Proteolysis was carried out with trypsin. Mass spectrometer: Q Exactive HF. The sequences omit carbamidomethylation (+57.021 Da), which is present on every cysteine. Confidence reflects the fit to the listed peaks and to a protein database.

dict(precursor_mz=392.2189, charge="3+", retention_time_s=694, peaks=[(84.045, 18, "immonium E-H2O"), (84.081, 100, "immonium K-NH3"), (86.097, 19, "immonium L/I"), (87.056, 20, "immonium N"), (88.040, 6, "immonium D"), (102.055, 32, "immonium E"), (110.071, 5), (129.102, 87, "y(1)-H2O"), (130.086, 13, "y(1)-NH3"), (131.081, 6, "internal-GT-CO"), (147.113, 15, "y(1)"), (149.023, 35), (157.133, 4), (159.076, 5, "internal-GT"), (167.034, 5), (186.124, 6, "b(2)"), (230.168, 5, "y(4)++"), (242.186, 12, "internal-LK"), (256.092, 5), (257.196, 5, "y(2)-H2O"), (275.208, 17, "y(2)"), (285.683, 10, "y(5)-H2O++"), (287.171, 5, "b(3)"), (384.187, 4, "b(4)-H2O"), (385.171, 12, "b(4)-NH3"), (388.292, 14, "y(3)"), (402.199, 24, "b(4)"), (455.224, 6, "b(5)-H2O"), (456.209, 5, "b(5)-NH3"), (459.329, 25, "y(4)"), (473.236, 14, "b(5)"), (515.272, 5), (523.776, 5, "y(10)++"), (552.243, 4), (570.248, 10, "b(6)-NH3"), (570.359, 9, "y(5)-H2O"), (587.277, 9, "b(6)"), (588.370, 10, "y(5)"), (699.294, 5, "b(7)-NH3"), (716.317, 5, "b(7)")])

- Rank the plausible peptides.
    KGTDANEALKK, firm, 99%